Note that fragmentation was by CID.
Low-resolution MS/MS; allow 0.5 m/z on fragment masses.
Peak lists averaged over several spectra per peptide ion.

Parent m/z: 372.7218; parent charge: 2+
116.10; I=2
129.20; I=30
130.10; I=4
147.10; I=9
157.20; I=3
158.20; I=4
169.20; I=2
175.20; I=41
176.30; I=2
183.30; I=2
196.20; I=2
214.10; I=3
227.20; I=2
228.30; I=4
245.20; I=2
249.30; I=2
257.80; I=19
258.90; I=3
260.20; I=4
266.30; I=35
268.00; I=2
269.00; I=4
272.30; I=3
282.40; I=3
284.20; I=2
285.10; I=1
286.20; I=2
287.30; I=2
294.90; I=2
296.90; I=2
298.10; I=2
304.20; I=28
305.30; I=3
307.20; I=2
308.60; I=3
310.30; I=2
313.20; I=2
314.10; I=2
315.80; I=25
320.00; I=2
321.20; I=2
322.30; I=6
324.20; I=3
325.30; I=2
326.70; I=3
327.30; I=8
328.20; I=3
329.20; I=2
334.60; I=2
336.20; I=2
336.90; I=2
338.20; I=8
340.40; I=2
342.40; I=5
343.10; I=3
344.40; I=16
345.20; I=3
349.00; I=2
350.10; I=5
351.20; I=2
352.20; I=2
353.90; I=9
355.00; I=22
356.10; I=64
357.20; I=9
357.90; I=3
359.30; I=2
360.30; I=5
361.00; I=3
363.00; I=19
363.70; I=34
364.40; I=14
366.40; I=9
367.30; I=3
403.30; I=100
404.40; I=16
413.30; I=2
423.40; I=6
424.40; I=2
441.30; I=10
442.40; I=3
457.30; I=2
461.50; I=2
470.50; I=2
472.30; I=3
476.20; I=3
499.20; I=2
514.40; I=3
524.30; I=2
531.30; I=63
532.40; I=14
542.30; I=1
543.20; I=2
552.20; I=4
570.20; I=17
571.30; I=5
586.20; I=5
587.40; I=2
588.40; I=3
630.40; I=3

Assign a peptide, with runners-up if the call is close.
GGVKVER
Estimated confidence: confident
Other contenders: none

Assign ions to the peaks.
175.20 → y1
196.20 → b3-H2O
214.10 → b3
266.30 → y4++
304.20 → y2
315.80 → y5++
324.20 → b4-H2O
344.40 → y6++
363.70 → p-H2O++
403.30 → y3
404.40 → y3 isotope
441.30 → b5
442.40 → b5 isotope
531.30 → y4
532.40 → y4 isotope
570.20 → b6
571.30 → b6 isotope
630.40 → y5

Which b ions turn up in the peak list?
b3, b5 and b6.

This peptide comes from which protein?
Cathepsin D (CTSD, P07339), residues 170 to 176.

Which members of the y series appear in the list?
y1, y2, y3, y4, y5 and y6.

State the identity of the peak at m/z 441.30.
m/z 441.30 is labelled b5, which refers to the first 5 residues (GGVKV), charge 1+.